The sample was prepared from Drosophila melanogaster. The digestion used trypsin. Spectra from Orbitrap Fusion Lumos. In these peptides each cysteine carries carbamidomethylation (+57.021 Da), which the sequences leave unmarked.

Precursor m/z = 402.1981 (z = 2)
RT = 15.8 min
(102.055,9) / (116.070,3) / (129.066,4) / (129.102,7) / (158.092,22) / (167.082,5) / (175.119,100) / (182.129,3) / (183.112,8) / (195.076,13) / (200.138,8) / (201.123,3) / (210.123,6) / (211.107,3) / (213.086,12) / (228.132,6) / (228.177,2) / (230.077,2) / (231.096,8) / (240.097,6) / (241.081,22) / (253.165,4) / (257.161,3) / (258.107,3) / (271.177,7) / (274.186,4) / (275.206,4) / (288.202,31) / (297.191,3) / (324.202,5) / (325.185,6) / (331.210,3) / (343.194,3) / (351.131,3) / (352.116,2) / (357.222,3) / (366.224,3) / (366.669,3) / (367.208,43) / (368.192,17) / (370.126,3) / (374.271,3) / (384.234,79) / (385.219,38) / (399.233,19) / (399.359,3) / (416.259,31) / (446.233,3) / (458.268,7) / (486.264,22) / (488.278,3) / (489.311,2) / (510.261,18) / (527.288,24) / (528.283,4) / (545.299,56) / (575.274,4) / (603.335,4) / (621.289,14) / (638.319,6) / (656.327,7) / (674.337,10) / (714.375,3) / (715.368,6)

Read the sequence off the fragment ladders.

A neutral mass of 802.382 Da follows from the precursor at m/z 402.1981 with charge 2+.

y ions in order from the C-terminus, measured from water plus a proton (19.018):
y1 175.119: +156.101 = R
y2 274.186: +99.067 = V
y3 331.210: +57.024 = G
y4 446.233: +115.023 = D
y5 575.274: +129.041 = E
y6 674.337: +99.063 = V
Intact peptide (MH+) less the final y ion: 129.05 = E

The matching peptide is EVEDGVR; 802.382 Da is its calculated mass.

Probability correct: 99%
Marked peaks:
102.055  a(1)+
158.092  y(1)-NH3+
175.119  y(1)+
201.123  a(2)+
211.107  b(2)-H2O+
257.161  y(2)-NH3+
274.186  y(2)+
331.210  y(3)+
446.233  y(4)+
575.274  y(5)+
656.327  y(6)-H2O+
674.337  y(6)+
Probably mixed in: LRSEIDNVKK (3+), giving y(2)+ 275.206, b(3)+ 357.222, y(3)+ 374.271, b(4)+ 486.264, b(6)+ 714.375